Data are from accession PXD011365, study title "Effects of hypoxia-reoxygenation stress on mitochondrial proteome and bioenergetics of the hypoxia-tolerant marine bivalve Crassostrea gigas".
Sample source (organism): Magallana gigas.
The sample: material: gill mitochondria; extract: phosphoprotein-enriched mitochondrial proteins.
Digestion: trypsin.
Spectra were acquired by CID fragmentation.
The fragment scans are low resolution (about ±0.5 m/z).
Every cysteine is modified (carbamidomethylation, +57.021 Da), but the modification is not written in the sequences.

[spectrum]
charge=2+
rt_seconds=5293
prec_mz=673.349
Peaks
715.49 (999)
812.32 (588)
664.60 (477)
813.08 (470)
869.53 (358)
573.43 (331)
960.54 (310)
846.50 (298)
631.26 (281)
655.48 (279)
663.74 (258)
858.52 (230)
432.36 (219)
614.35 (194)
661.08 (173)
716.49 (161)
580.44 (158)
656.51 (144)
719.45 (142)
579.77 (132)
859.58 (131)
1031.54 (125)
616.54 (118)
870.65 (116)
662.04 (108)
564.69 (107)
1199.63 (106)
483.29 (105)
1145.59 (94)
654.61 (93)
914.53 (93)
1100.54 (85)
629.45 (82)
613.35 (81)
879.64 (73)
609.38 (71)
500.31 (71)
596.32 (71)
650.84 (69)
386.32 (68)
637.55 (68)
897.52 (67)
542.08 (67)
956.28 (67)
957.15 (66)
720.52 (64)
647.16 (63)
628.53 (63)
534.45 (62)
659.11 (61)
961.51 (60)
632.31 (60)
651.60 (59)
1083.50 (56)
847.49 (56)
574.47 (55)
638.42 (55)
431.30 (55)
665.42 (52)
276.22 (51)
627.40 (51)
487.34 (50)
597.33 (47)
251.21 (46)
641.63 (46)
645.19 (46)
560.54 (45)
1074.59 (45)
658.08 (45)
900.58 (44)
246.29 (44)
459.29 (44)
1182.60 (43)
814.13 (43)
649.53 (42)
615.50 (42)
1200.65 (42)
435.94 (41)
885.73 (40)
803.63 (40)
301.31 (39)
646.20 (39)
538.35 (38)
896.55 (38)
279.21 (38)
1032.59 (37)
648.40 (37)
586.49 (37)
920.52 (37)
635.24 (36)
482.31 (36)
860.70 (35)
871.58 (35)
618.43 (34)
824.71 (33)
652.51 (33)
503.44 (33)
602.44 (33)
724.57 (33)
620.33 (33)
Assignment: SLNANMPSVWVK
ID confidence: very strong, 99%
Modifications: none | Chemical formula: C60H96N16O17S | Backbone bonds with an ion: 9 of 11 | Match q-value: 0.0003 | Order not fixed by the main ion series: S1-L2, S8-V9
Fragment annotation: 246.29 is y2 | 432.36 is y3 | 618.43 is y5 | 715.49 is y6 | 846.50 is y7 | 960.54 is y8 | 1031.54 is y9 | 1145.59 is y10 | 573.43 is y10^2 | 386.32 is b4 | 500.31 is b5 | 631.26 is b6 | 914.53 is b9 | 1100.54 is b10 | 1199.63 is b11 | 482.31 is b5-H2O | 483.29 is b5-NH3 | 613.35 is b6-H2O | 614.35 is b6-NH3 | 896.55 is b9-H2O | 897.52 is b9-NH3 | 1083.50 is b10-NH3 | 1182.60 is b11-NH3 | 664.60 is precursor-H2O^2 | 615.50 is b6-NH3+i | 632.31 is b6+i | 716.49 is y6+i | 847.49 is y7+i | 961.51 is y8+i | 1032.59 is y9+i | 1200.65 is b11+i